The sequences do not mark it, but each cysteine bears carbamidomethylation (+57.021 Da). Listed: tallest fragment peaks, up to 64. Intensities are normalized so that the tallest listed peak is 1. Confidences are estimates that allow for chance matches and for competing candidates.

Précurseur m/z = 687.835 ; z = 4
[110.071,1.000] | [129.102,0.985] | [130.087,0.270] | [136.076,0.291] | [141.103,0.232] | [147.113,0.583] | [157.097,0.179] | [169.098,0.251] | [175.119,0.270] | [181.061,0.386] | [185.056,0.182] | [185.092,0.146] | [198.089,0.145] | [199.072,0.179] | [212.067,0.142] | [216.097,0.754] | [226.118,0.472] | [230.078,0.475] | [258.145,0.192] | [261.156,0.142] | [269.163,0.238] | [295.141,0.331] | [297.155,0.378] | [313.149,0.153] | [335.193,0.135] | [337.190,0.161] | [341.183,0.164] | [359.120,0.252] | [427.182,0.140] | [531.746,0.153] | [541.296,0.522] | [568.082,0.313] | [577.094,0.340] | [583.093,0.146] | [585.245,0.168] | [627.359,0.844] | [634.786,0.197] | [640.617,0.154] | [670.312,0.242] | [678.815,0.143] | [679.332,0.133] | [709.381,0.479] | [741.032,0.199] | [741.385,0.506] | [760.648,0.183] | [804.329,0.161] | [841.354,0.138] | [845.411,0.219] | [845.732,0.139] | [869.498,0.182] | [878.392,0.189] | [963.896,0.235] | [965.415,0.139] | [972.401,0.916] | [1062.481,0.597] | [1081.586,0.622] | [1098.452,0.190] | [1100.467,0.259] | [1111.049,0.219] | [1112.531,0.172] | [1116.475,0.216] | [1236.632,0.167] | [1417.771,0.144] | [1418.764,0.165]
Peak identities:
mz,ion
175.12,y1 +R
627.36,y5
869.50,y7 +KN
1081.59,y9 +PD
541.30,y9(2+)
1417.77,y13
709.38,y13(2+)
1111.05,y20(2+)
741.03,y20(3+)
216.10,b2 +SQ
313.15,b3 +P
198.09,b2-H2O
199.07,b2-NH3
295.14,b3-H2O
337.19,int PPAA
341.18,int PDK
110.07,H immonium
1418.76,y13 isotope
Candidate sequences:
1) SQPSQPSDHHETPPAAPDKNPQNIR 0.90
Modifications: none | Formula: C115H178N38O41 | Calculated monoisotopic mass: 2747.3012 Da | Bonds covered: 8 of 24 | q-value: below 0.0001 | Source protein: Neural cell adhesion molecule L1-like protein (CHL1, G1SLX1) | Protein positions: 711-735 | Species: Oryctolagus cuniculus

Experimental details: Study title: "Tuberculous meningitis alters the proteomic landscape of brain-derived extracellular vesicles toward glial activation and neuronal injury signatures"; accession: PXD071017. Species sampled: Oryctolagus cuniculus. Experimental condition: material: brain-derived extracellular vesicles. enzyme=trypsin. The mass spectrometer used for acquisition was Orbitrap Exploris 240.